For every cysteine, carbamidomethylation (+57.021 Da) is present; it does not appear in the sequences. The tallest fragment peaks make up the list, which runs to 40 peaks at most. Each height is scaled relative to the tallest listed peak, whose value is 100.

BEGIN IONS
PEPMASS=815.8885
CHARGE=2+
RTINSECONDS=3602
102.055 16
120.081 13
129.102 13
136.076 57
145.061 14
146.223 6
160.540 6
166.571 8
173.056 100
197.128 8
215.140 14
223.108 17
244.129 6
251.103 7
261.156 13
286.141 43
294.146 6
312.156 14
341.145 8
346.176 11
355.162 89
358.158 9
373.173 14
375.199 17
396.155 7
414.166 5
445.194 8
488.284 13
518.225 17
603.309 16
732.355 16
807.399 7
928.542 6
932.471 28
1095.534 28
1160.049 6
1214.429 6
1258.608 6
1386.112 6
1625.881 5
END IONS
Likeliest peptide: [+43.0058]-ELSYYSLEDLNNK
Reliability: 99%
Alternative assignments: none
PTMs: carbamylation on the N-terminus
Chemical formula: C71H107N17O27
Monoisotopic mass: 1629.7522 Da
Bonds covered: 10 of 12
Protein: Complement C5 (C5, P01031)
Position in protein: 309-321
Neutral mass: 1629.762 Da
Peak labels:
* 102.055 = Imm-E
* 129.102 = y_1-H2O
* 136.076 = Imm-Y
* 145.061 = a_1
* 173.056 = b_1
* 223.108 = internal-SY-CO
* 244.129 = y_2-NH3
* 251.103 = internal-SY
* 261.156 = y_2
* 286.141 = b_2
* 355.162 = b_3-H2O
* 373.173 = b_3
* 375.199 = y_3
* 396.155 = internal-SYY-H2O
* 414.166 = internal-SYY
* 445.194 = internal-SLED
* 488.284 = y_4
* 518.225 = b_4-H2O
* 603.309 = y_5
* 732.355 = y_6
* 932.471 = y_8
* 1095.534 = y_9
* 1258.608 = y_10

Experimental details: Organism(s): Homo sapiens. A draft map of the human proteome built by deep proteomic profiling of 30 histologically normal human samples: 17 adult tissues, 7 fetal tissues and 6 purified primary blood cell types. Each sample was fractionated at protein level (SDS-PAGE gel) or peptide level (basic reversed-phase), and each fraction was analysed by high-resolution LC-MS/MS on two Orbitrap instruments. The sample: clinical group: histologically normal; time: adult; material: kidney; extract: basic reversed-phase peptide fractionation; method: basic reversed-phase fractionation, LTQ Orbitrap Velos; fraction: 03. Proteins were digested with trypsin. Peptides were fragmented with HCD.